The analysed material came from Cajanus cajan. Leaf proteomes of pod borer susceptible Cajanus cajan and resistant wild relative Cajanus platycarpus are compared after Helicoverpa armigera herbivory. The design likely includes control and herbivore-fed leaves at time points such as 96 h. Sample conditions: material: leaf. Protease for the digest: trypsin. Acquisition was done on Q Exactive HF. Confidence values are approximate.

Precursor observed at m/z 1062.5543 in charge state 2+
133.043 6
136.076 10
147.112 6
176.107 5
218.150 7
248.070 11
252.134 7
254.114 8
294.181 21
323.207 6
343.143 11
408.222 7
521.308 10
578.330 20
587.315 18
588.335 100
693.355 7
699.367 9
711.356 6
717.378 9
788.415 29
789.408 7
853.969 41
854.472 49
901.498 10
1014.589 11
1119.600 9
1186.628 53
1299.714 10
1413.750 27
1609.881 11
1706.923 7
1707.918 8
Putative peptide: C(+57.02)SIGPPVNIGDLLAEPSSVAK (high, 99%)
Modified residues: carbamidomethylation on C1; Formula: C92H154N24O31S; Precursor error: +0.4 ppm; Cleavages seen: 13 of 20; Protein: Thioredoxin domain-containing protein (KK1_036881, A0A151RH36); Protein's organism: Cajanus cajan
Matched peaks:
147.112: y1
218.150: y2
588.335: y6
717.378: y7
788.415: y8
901.498: y9
1014.589: y10
1186.628: y12
1299.714: y13
1413.750: y14
1609.881: y16
1706.923: y17
853.969: y17(2+)
248.070: b2
711.356: b7
699.367: y7-H2O
343.143: b3-H2O
133.043: a1
252.134: GPP internal
294.181: PPV internal
408.222: PPVN internal
521.308: PPVNI internal
578.330: PPVNIG internal
854.472: y17(2+) M+1
1707.918: y17 M+1